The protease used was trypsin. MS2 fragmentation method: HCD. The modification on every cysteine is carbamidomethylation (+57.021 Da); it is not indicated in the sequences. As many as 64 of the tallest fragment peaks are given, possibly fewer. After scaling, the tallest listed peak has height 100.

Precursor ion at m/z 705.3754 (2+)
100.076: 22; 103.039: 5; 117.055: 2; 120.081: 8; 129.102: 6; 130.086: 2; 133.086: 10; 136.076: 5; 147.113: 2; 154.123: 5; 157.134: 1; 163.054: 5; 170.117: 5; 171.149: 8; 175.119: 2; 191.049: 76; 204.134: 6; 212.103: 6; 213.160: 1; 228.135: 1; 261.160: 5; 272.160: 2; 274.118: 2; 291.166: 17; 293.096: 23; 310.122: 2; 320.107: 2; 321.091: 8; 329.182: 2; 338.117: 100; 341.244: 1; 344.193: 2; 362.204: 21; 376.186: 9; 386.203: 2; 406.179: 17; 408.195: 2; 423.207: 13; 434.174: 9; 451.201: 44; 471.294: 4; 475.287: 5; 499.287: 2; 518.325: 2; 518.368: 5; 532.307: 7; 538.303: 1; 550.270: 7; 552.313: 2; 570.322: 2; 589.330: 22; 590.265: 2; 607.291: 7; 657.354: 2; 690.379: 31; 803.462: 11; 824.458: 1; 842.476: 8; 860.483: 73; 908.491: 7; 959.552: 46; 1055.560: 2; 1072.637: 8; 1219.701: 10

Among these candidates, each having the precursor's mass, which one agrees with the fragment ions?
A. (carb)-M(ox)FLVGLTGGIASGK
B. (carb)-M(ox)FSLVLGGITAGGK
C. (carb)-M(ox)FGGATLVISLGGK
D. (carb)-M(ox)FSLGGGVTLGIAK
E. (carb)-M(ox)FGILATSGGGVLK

(carb)-M(ox)FLVGLTGGIASGK (A). How many b and y ions match? 18 for A, 7 for B, 7 for C, 5 for D and 5 for E.

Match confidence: fairly high, 90%
Matched peaks:
b2	338.117
b1	191.049
y10	860.483
y11	959.552
b3	451.201
y8	690.379
y7	589.330
y4	362.204
y3	291.166
a3	423.207
y9	803.462
y13	1219.701
y10-H2O	842.476
imm. F	120.081
y12	1072.637
b4	550.270
b5	607.291
y6	532.307
y1-H2O	129.102
y2	204.134
a1	163.054
int. FL	261.160
y5	475.287
b2-CH4SO	274.118
y4-H2O	344.193
b2-H2O	320.107
a2	310.122
y1	147.113
int. GLT	272.160
y1-NH3	130.086
int. GLTG	329.182
int. LV	213.160
int. GGI	228.135